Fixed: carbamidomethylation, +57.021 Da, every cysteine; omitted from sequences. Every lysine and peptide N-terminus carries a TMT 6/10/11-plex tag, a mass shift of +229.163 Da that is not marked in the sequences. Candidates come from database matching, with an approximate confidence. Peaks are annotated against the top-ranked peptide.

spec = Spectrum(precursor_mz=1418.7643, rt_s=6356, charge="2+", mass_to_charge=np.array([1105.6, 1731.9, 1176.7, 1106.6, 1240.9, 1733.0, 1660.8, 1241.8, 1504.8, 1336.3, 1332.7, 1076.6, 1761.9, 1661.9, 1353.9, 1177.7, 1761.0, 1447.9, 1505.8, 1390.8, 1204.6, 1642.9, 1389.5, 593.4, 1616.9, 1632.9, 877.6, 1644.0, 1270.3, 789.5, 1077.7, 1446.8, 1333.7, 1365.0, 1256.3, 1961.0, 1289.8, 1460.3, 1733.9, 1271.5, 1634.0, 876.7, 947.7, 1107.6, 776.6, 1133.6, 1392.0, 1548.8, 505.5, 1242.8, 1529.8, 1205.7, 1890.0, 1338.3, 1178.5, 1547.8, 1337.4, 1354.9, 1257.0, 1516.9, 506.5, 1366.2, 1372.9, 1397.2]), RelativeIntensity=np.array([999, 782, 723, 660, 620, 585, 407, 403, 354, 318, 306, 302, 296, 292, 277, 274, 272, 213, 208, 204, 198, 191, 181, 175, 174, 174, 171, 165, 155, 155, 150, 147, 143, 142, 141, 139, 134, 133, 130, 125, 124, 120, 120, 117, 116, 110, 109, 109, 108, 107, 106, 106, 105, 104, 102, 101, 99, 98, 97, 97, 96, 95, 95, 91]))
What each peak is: {"593.4": "b(3)", "789.5": "b(5)", "877.6": "y(6)", "947.7": "b(7)", "1076.6": "b(8)", "1077.7": "b(8) iso1", "1105.6": "y(8)", "1106.6": "y(8) iso1", "1133.6": "b(9)", "1176.7": "y(9)", "1177.7": "y(9) iso1", "1204.6": "b(10)", "1205.7": "b(10) iso1", "1289.8": "y(10)", "1332.7": "b(11)", "1333.7": "b(11) iso1", "1390.8": "y(11)", "1446.8": "b(13)", "1447.9": "y(12)", "1504.8": "y(13)", "1505.8": "y(13) iso1", "1529.8": "b(14)-H2O", "1547.8": "b(14)", "1548.8": "b(14) iso1", "1632.9": "y(14)", "1634.0": "y(14) iso1", "1642.9": "b(15)-H2O", "1644.0": "b(15)-H2O iso1", "1660.8": "b(15)", "1661.9": "b(15) iso1", "1731.9": "b(16)", "1733.0": "b(16) iso1", "1761.0": "y(16)", "1761.9": "y(16) iso1", "1890.0": "y(17)", "1961.0": "y(18)"}
Best candidate: YLSPVSAEGAQGGTIAPMTGTIEK
Estimated probability: 99%
Mods: only the fixed ones | Formula: C119[13C]8H208N28[15N]2O40S | Precursor mass error: +1.6 ppm | Taxon: Mus musculus | Order taken from the database: Y1-S3, P4-V5, P17-M18, T19-K24

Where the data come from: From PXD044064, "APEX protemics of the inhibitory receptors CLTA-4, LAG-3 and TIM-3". The sample material stems from Mus musculus. CL4 CTL expressing APEX2-receptor-GFP labelled with biotin-phenol/H2O2 for 30 s, quenched, lysed, streptavidin bead enrichment, tryptic digestion, TMT 6-plex labelling, LC-MS/MS on Orbitrap Fusion; seaMass quantification. Experimental condition: strain: CL4 TCR transgenic BALB/c; material: CD8+ cytotoxic T cells; medium: IL-2 medium; extract: streptavidin pull-down of APEX2 biotinylated proteins. Cleavage enzyme: trypsin. Spectra from Orbitrap Fusion, fragmentation method CID. MS2 resolution: low (0.5 m/z tolerance).